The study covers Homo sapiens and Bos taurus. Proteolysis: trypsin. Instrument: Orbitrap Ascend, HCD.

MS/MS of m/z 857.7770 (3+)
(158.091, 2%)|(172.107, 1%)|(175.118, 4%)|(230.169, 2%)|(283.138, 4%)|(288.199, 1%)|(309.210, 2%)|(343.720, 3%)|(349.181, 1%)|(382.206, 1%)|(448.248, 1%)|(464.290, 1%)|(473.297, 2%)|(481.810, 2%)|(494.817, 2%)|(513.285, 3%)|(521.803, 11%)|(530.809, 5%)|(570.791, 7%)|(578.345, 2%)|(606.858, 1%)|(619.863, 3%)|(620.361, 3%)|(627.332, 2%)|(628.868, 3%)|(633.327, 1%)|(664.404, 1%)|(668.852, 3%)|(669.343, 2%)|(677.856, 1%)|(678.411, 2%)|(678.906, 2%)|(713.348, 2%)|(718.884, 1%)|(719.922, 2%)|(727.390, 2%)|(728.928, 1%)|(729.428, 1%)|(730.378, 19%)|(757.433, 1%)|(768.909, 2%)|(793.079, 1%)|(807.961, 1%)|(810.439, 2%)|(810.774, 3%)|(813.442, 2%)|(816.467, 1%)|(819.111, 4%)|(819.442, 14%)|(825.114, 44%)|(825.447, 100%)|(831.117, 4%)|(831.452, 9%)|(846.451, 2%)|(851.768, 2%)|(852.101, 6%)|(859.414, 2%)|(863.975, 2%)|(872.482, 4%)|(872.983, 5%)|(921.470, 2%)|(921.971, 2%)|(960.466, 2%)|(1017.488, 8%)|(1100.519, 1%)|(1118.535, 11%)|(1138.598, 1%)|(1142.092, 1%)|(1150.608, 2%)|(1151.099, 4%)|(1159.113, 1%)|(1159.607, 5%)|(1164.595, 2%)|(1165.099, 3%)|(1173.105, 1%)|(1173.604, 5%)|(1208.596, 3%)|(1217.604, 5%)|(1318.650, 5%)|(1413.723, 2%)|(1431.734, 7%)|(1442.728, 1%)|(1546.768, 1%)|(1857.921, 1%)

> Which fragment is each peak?
175.118 = y1, 349.181 = y3, 448.248 = y4, 633.327 = y6, 730.378 = y7, 859.414 = y8, 960.466 = y9, 1017.488 = y10, 1118.535 = y11, 1217.604 = y12, 1318.650 = y13, 1431.734 = y14, 1546.768 = y15, 309.210 = b2 2+, 570.791 = b6 2+, 627.332 = b7 2+, 677.856 = b8 2+, 727.390 = b9 2+, 921.470 = b13 2+, 158.091 = y1-NH3, 713.348 = y7-NH3, 1100.519 = y11-H2O, 1413.723 = y14-H2O, 343.720 = b3-H3PO4 2+, 464.290 = b5-H3PO4 2+, 521.803 = b6-H3PO4 2+, 578.345 = b7-H3PO4 2+, 628.868 = b8-H3PO4 2+, 668.852 = b8-H2O 2+, 669.343 = b8-NH3 2+, 718.884 = b9-NH3 2+, 728.928 = b10-H3PO4 2+, 768.909 = b10-H2O 2+, 757.433 = b11-H3PO4 2+, 807.961 = b12-H3PO4 2+, 872.482 = b13-H3PO4 2+, 825.114 = precursor-H3PO4 3+, 851.768 = precursor-H2O 3+, 852.101 = precursor-NH3 3+, 283.138 = int. PGQ, 382.206 = int. PGQV, 729.428 = b10-H3PO4 2+ 13C, 825.447 = precursor-H3PO4 3+ 13C, 872.983 = b13-H3PO4 2+ 13C, 921.971 = b13 2+ 13C

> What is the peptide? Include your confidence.
1. [TMTpro]-RRS[Phospho]IQDLTVTGTEPGQVSSR 0.99

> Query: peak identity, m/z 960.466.
Ion: y9. m/z: 960.466. Corresponds to the last 9 residues (TEPGQVSSR), charge 1+.

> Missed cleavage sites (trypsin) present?
2, namely after R1 and R2.